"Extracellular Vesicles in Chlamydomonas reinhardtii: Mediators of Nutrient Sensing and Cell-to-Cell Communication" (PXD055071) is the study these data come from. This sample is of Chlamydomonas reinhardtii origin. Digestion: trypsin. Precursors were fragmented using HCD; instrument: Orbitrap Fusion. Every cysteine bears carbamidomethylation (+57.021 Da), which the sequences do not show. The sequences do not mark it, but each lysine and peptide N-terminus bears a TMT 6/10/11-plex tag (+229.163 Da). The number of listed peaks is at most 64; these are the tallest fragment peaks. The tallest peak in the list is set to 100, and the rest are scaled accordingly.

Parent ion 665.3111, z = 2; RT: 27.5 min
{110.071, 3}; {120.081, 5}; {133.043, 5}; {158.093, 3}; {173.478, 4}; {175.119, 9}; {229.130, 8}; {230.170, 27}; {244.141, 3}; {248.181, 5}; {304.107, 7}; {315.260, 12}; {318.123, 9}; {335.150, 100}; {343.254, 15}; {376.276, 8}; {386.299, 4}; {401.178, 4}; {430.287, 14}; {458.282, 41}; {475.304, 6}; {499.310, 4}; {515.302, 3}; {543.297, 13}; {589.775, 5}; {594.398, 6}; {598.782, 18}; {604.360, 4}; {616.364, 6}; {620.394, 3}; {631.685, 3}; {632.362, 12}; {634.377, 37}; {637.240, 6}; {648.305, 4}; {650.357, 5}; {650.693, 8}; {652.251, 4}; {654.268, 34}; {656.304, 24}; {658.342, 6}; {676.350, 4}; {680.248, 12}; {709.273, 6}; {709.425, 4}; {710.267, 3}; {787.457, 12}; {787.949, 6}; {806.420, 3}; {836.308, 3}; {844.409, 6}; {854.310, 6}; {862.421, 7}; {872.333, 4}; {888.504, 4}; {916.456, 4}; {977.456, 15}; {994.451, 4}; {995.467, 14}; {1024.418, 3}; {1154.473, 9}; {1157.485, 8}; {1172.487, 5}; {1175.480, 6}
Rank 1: LDW[Dioxidation]FGDCR [0.90]
Modified residues: dioxidation on W3 | Chemical formula: C55[13C]4H85N14[15N]O18S | Calculated monoisotopic mass: 1328.6022 Da | Error: +4.1 ppm | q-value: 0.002 | Precursor neutral mass: 1328.608 Da | Residues the ladder does not order: F4-D6
Ion assignments:
{110.071, 3} none; {120.081, 5} imm F; {133.043, 5} imm C(cam); {158.093, 3} y1-NH3; {173.478, 4} none; {175.119, 9} y1; {229.130, 8} none; {230.170, 27} cleaved tag; {244.141, 3} none; {248.181, 5} none; {304.107, 7} none; {315.260, 12} a1; {318.123, 9} y2-NH3; {335.150, 100} y2; {343.254, 15} b1; {376.276, 8} none; {386.299, 4} none; {401.178, 4} none; {430.287, 14} a2; {458.282, 41} b2; {475.304, 6} none; {499.310, 4} none; {515.302, 3} none; {543.297, 13} none; {589.775, 5} none; {594.398, 6} none; {598.782, 18} none; {604.360, 4} none; {616.364, 6} none; {620.394, 3} none; {631.685, 3} none; {632.362, 12} none; {634.377, 37} none; {637.240, 6} y5-NH3; {648.305, 4} none; {650.357, 5} none; {650.693, 8} none; {652.251, 4} none; {654.268, 34} y5; {656.304, 24} p-H2O²⁺; {658.342, 6} b3-H2O; {676.350, 4} b3; {680.248, 12} none; {709.273, 6} none; {709.425, 4} none; {710.267, 3} none; {787.457, 12} none; {787.949, 6} none; {806.420, 3} none; {836.308, 3} none; {844.409, 6} none; {854.310, 6} none; {862.421, 7} none; {872.333, 4} y6; {888.504, 4} none; {916.456, 4} none; {977.456, 15} b6-H2O; {994.451, 4} none; {995.467, 14} b6; {1024.418, 3} none; {1154.473, 9} none; {1157.485, 8} none; {1172.487, 5} none; {1175.480, 6} none